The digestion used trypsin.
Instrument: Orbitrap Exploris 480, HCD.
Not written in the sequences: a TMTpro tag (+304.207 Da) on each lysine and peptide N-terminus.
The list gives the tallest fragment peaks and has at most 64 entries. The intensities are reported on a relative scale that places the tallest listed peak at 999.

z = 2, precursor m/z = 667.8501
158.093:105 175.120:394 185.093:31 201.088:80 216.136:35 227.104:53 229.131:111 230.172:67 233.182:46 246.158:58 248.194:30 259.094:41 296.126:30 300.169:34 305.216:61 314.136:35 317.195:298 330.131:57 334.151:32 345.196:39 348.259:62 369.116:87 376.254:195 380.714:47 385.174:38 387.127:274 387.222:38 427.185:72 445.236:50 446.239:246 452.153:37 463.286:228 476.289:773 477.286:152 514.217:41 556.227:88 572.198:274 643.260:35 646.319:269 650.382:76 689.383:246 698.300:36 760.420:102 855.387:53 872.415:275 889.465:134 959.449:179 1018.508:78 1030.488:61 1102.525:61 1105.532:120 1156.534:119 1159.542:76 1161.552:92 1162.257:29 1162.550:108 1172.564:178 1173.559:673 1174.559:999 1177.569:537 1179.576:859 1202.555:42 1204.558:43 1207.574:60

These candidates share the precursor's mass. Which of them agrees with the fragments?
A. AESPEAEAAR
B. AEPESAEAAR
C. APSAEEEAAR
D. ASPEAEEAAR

The answer is ASPEAEEAAR, option D.

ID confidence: 0.99
Assigned peaks:
175.12 y(1)
246.16 y(2)
317.20 y(3)
446.24 y(4)
646.32 y(6)
872.42 y(8)
959.45 y(9)
376.25 b(1)
463.29 b(2)
689.38 b(4)
760.42 b(5)
889.47 b(6)
1018.51 b(7)
158.09 y(1)-NH3
229.13 y(2)-NH3
300.17 y(3)-NH3
855.39 y(8)-NH3
348.26 a(1)
296.13 int SPE-H2O
314.14 int SPE
330.13 int EAE
385.17 int SPEA
427.19 int PEAE
556.23 int PEAEE
305.22 intact tag